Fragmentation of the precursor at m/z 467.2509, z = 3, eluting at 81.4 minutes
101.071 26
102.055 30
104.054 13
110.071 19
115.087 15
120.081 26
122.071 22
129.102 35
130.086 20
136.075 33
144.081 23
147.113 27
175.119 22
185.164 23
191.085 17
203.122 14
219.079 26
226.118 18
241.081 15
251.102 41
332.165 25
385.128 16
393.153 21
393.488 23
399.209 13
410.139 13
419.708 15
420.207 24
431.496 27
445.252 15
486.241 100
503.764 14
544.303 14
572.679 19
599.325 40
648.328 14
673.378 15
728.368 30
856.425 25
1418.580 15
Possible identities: {"M[Oxidation]ALLVQELSSHR": "99%"}
PTMs: oxidation on M1; Chemical formula: C59H102N18O19S; Calculated mass: 1398.7289 Da; Error: +1.4 ppm; Share of listed intensity explained: 45%; Bond coverage: 8 of 11; Organism: Homo sapiens; Measured neutral mass: 1398.731 Da
Fragment assignments: 101.07 (imm(Q)); 102.06 (imm(E)); 104.05 (imm(M)); 110.07 (imm(H)); 175.12 (y1); 191.09 (a2); 219.08 (b2); 332.17 (b3); 399.21 (y3); 419.71 (y7-18^2+); 420.21 (y7-17^2+); 486.24 (y4); 599.33 (y5); 728.37 (y6); 856.43 (y7)

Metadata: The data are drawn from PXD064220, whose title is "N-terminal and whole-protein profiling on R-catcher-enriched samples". The sample was obtained from Homo sapiens. The study purifies N-terminally arginylated proteins and their interacting partners from human cell lines (HMEC and T-47D) using the R-catcher affinity reagent. The enriched proteins are profiled by N-terminomics and whole-protein proteomics. These runs are the whole-protein (global) analysis, split into high-pH reversed-phase fractions across four samples. Recorded for this sample: material: cell line lysate, R-catcher-enriched proteins; treatment: R-catcher pull-down (N-terminal arginylation binder); extract: whole-protein tryptic digest, high-pH RPLC fractionated; fraction: high-pH fraction 04. Digestion protease: trypsin. Spectra were acquired by HCD fragmentation; the instrument was Q Exactive.